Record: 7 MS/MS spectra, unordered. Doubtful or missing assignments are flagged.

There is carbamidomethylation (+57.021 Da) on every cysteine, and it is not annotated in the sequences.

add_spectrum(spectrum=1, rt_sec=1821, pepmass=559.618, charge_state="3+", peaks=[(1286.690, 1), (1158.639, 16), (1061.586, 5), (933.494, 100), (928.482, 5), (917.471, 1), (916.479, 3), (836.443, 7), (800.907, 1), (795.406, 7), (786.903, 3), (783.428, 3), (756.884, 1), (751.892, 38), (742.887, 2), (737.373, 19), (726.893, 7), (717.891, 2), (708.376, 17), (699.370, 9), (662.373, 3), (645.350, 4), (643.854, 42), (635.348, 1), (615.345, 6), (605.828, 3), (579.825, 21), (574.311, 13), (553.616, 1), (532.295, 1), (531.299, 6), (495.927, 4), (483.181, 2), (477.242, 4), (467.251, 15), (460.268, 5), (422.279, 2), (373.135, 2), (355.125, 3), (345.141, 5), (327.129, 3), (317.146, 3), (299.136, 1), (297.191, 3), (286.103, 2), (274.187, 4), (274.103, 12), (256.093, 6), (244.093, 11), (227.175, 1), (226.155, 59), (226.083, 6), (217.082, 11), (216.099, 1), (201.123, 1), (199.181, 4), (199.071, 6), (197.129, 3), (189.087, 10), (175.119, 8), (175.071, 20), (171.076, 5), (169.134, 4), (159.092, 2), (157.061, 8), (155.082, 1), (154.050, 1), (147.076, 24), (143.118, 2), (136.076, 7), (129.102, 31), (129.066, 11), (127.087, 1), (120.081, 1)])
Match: SSSEGAPKPVYNWVR [99%]
Mods: none
Molecular formula: C75H113N21O23
Monoisotopic mass: 1675.8318 Da
Matched intensity: 82%
Order not fixed by the main ion series: none
Ion assignments: 129.066 = int GA; 136.076 = imm(Y); 147.076 = a2; 157.061 = b2-H2O; 159.092 = imm(W); 169.134 = int PV-CO; 175.071 = b2; 175.119 = y1; 189.087 = int SE-CO; 197.129 = int PV; 199.071 = int SE-H2O; 217.082 = int SE; 226.155 = int PK; 244.093 = b3-H2O; 256.093 = int SEG-H2O; 274.103 = int SEG; 274.187 = y2; 297.191 = int APK; 345.141 = int SEGA; 373.135 = b4-H2O; 422.279 = int PKPV; 460.268 = y3; 467.251 = y7 2+; 531.299 = y8 2+; 553.616 = parent-H2O 3+; 574.311 = y4; 579.825 = y9 2+; 615.345 = y10 2+; 643.854 = y11 2+; 699.370 = y12-H2O 2+; 708.376 = y12 2+; 737.373 = y5; 742.887 = y13-H2O 2+; 751.892 = y13 2+; 795.406 = y14 2+; 836.443 = y6; 933.494 = y7; 1061.586 = y8; 1158.639 = y9; 1286.690 = y11

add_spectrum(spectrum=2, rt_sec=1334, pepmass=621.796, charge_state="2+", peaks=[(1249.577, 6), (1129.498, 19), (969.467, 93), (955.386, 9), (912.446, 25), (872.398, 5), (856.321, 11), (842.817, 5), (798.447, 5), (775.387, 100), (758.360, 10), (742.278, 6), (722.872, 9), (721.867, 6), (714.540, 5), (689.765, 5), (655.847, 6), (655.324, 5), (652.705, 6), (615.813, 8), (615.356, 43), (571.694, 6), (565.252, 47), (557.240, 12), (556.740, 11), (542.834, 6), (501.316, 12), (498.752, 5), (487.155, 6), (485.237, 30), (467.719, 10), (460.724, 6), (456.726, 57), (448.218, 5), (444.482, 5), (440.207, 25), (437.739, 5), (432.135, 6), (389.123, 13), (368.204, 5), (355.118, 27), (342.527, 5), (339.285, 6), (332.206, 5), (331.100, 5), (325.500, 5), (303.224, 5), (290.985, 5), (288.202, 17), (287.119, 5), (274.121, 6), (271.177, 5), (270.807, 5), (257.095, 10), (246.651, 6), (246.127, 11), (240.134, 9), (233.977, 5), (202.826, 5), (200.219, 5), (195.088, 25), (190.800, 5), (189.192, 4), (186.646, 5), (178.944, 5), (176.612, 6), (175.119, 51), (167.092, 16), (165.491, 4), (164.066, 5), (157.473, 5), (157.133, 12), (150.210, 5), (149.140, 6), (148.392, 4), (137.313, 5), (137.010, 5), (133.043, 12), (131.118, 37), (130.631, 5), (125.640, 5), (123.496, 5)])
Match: LCGHCNNVIR [99%]
Mods: only the fixed ones
Molecular formula: C49H83N19O15S2
Monoisotopic mass: 1241.5757 Da
Matched intensity: 65%
Order not fixed by the main ion series: none
Ion assignments: 133.043 = imm(C(cam)); 167.092 = int GH-CO; 175.119 = y1; 195.088 = int GH; 246.127 = a2; 271.177 = y2-NH3; 274.121 = b2; 288.202 = y2; 355.118 = int CGH; 389.123 = int CNN; 448.218 = y7-NH3 2+; 456.726 = y7 2+; 485.237 = y8 2+; 501.316 = y4; 556.740 = y9-NH3 2+; 557.240 = y9-NH3 2+ M+1; 565.252 = y9 2+; 615.356 = y5; 742.278 = b6; 758.360 = y6-NH3; 775.387 = y6; 856.321 = b7; 912.446 = y7; 955.386 = b8; 969.467 = y8; 1129.498 = y9

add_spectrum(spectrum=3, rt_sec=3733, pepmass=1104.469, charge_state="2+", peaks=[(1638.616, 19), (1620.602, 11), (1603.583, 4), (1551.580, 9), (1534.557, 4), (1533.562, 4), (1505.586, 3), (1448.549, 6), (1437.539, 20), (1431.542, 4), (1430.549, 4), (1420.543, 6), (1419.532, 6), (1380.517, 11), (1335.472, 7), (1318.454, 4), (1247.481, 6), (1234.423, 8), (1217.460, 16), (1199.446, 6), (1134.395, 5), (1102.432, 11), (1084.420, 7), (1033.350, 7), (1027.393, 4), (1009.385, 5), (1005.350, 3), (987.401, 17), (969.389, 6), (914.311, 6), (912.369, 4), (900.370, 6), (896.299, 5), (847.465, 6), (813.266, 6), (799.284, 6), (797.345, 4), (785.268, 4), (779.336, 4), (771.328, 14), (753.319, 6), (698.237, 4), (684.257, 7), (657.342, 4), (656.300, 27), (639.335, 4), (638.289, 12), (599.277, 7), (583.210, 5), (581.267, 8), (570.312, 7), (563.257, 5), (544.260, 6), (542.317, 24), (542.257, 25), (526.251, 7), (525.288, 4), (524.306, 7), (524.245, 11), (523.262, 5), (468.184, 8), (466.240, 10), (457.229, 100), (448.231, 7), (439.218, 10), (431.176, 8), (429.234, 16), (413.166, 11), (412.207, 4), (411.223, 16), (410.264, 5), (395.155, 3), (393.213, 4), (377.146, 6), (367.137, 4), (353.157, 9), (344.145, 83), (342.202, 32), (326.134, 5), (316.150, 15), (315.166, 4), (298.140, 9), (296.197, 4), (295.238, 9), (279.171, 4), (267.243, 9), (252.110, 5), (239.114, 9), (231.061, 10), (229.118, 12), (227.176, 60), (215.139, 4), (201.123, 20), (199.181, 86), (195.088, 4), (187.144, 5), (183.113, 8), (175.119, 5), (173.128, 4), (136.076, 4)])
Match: LLDDISNGYDDSEDGGHTLGD [99%]
Mods: none
Molecular formula: C90H134N24O41
Monoisotopic mass: 2206.9138 Da
Matched intensity: 75%
Order not fixed by the main ion series: H17-D21
Ion assignments: 136.076 = imm(Y); 173.128 = int IS-CO; 183.113 = int IS-H2O; 187.144 = int TL-CO; 195.088 = int GH; 199.181 = a2; 201.123 = int IS; 215.139 = int TL; 227.176 = b2; 229.118 = int LD; 231.061 = int DD; 239.114 = int HT; 252.110 = int GGH; 298.140 = int DIS-H2O; 315.166 = int ISN; 316.150 = int DIS; 342.202 = b3; 344.145 = int LDD; 353.157 = int GGHT; 367.137 = int DGGH; 429.234 = a4; 431.176 = int DDIS; 439.218 = b4-H2O; 457.229 = b4; 524.245 = y5-H2O; 542.257 = y5; 542.317 = a5; 570.312 = b5; 581.267 = y6-H2O; 599.277 = y6; 638.289 = y7-H2O; 639.335 = b6-H2O; 656.300 = y7; 657.342 = b6; 753.319 = y8-H2O; 771.328 = y8; 900.370 = y9; 969.389 = y10-H2O; 987.401 = y10; 1084.420 = y11-H2O; 1102.432 = y11; 1199.446 = y12-H2O; 1217.460 = y12; 1380.517 = y13; 1419.532 = y14-H2O; 1420.543 = y14-H2O M+1; 1437.539 = y14; 1533.562 = y15-H2O; 1534.557 = y15-NH3; 1551.580 = y15; 1620.602 = y16-H2O; 1638.616 = y16

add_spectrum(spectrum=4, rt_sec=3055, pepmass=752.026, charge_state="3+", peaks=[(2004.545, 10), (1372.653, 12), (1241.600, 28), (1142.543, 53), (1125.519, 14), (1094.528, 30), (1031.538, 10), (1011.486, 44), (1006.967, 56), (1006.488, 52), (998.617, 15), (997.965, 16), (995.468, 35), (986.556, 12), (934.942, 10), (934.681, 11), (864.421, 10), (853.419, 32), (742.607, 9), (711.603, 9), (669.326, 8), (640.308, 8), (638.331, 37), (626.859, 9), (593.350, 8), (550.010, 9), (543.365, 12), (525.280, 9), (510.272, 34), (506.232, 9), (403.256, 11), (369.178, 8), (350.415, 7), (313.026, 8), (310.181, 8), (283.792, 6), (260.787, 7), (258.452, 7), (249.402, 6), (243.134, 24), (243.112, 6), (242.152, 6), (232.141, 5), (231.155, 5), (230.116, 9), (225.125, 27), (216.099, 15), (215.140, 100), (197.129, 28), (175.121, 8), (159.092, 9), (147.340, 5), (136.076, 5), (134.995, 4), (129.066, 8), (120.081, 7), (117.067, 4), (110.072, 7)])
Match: ELGSSSIAHMVMGTTNQFSTR [90%]
Mods: none
Molecular formula: C93H152N28O33S2
Monoisotopic mass: 2253.0518 Da
Matched intensity: 62%
Order not fixed by the main ion series: E1-L2, G3-H9, G13-T14, T15-N16, F18-T20
Ion assignments: 110.072 = imm(H); 120.081 = imm(F); 175.121 = y1; 215.140 = a2; 216.099 = int TN; 225.125 = b2-H2O; 243.112 = int NQ; 243.134 = b2; 369.178 = b4-H2O; 510.272 = y4; 638.331 = y5; 853.419 = y7; 864.421 = b9-H2O; 995.468 = b10-H2O; 997.965 = y19-NH3 2+; 1006.488 = y19 2+; 1011.486 = y9; 1094.528 = b11-H2O; 1125.519 = y10-NH3; 1142.543 = y10; 1241.600 = y11; 1372.653 = y12

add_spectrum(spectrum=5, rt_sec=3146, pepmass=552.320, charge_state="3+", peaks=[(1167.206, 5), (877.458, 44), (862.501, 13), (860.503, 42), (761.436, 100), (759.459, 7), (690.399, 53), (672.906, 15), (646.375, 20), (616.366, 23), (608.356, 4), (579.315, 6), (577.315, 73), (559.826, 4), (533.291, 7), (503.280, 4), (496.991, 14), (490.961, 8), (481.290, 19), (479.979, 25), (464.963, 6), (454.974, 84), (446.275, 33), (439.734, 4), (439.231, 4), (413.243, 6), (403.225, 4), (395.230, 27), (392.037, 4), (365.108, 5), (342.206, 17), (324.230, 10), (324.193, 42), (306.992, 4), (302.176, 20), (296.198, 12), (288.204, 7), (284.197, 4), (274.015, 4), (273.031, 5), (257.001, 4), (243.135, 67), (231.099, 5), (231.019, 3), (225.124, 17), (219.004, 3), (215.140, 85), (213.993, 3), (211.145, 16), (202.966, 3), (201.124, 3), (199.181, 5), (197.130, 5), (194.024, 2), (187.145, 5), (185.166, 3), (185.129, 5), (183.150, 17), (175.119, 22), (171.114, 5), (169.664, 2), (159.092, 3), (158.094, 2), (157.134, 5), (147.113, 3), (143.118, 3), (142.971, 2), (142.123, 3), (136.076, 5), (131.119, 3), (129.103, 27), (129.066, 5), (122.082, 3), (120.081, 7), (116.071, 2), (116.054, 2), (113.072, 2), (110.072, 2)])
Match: (+42.01)-VSVPKELVALMSAIR [80%]; VSVPK(+42.01)ELVALMSAIR [10%]
Ion assignments (top candidate): 158.094 = y1-NH3; 175.119 = y1; 201.124 = a2; 284.197 = int LVA; 288.204 = y2; 324.193 = int ELV-H2O; 342.206 = int ELV; 413.243 = int ELVA; 446.275 = y4; 577.315 = y5; 690.399 = y6; 761.436 = y7; 860.503 = y8

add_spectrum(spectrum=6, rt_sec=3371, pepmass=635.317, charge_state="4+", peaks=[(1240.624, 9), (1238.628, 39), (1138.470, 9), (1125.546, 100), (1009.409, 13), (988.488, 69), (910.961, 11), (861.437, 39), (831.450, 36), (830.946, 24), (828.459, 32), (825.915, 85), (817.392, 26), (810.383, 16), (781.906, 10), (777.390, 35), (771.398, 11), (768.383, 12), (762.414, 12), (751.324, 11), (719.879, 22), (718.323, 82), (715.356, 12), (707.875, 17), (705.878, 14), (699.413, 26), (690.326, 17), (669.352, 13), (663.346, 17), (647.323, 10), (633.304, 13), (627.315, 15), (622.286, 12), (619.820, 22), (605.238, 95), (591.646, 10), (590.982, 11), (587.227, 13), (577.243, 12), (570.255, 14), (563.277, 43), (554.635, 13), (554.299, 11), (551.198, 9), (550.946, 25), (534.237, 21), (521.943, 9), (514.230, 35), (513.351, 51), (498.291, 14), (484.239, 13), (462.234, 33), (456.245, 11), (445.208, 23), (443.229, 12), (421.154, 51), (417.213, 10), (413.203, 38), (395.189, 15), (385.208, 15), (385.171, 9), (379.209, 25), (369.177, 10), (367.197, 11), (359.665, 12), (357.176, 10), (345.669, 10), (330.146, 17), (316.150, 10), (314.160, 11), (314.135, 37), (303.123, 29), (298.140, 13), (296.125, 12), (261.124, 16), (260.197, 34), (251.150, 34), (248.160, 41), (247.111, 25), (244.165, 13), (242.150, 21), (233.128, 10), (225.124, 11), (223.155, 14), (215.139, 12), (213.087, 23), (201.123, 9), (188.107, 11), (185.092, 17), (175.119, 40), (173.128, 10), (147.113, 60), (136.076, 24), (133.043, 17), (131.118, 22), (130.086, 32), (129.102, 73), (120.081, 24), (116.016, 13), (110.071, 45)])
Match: PSPYCIVAPDTVIHCEGEPIKR [99%]
Mods: only the fixed ones
Molecular formula: C111H176N30O34S2
Monoisotopic mass: 2537.2407 Da
Matched intensity: 58%
Order not fixed by the main ion series: P1-S2, P3-Y4, G17-E18, P19-K21
Ion assignments: 110.071 = imm(H); 133.043 = imm(C(cam)); 136.076 = imm(Y); 173.128 = int TV-CO; 175.119 = y1; 185.092 = b2; 201.123 = int TV; 213.087 = int PD; 223.155 = int IH-CO; 233.128 = int PY-CO; 251.150 = int IH; 261.124 = int PY; 296.125 = int PDT-H2O; 298.140 = int DTV-H2O; 314.135 = int PDT; 316.150 = int DTV; 385.171 = int APDT; 413.203 = int PDTV; 417.213 = a4; 421.154 = int PYC; 445.208 = b4; 513.351 = y4; 534.237 = int PYCI; 550.946 = y14 3+; 563.277 = y9 2+; 577.243 = a5; 587.227 = b5-H2O; 605.238 = b5; 619.820 = y10 2+; 633.304 = int PYCIV; 663.346 = int PDTVIH; 669.352 = y11 2+; 690.326 = a6; 699.413 = y6; 718.323 = b6; 719.879 = y12 2+; 768.383 = y13-H2O 2+; 777.390 = y13 2+; 817.392 = b7; 825.915 = y14 2+; 828.459 = y7; 861.437 = y15 2+; 910.961 = y16 2+; 988.488 = y8; 1125.546 = y9; 1238.628 = y10

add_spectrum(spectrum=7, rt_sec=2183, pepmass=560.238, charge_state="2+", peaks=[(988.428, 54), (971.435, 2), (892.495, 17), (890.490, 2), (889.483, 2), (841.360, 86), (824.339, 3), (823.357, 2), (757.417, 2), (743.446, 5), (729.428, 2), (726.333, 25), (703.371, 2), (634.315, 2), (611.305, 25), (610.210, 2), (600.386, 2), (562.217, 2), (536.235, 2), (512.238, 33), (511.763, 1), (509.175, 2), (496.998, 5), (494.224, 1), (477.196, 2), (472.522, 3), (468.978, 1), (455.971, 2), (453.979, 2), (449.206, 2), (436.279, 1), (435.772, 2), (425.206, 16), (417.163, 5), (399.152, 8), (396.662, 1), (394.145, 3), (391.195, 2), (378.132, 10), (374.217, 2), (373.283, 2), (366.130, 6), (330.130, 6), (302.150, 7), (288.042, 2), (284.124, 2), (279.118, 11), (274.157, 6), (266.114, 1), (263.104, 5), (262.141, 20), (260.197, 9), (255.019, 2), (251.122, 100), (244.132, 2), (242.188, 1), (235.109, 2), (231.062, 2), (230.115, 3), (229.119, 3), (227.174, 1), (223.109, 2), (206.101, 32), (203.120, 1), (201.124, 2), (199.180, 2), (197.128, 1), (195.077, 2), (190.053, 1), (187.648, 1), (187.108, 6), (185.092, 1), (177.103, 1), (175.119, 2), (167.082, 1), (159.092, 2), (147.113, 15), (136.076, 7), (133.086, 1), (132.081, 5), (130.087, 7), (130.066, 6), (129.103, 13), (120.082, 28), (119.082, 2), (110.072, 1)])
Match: MFDDVSYDK [99%]
Mods: none
Molecular formula: C49H70N10O18S
Monoisotopic mass: 1118.4590 Da
Matched intensity: 73%
Order not fixed by the main ion series: none
Ion assignments: 120.082 = imm(F); 129.103 = y1-H2O; 130.087 = y1-NH3; 136.076 = imm(Y); 147.113 = y1; 187.108 = int VS; 231.062 = int DD; 235.109 = int FD-CO; 244.132 = y2-H2O; 251.122 = a2; 262.141 = y2; 263.104 = int FD; 279.118 = b2; 330.130 = int DDV; 366.130 = int SYD; 378.132 = int FDD; 394.145 = b3; 417.163 = int DDVS; 425.206 = y3; 477.196 = int FDDV; 494.224 = y4-H2O; 509.175 = b4; 512.238 = y4; 611.305 = y5; 726.333 = y6; 823.357 = y7-H2O; 824.339 = y7-NH3; 841.360 = y7; 988.428 = y8

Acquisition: The sample material stems from Homo sapiens. Peptide fragmentation: HCD.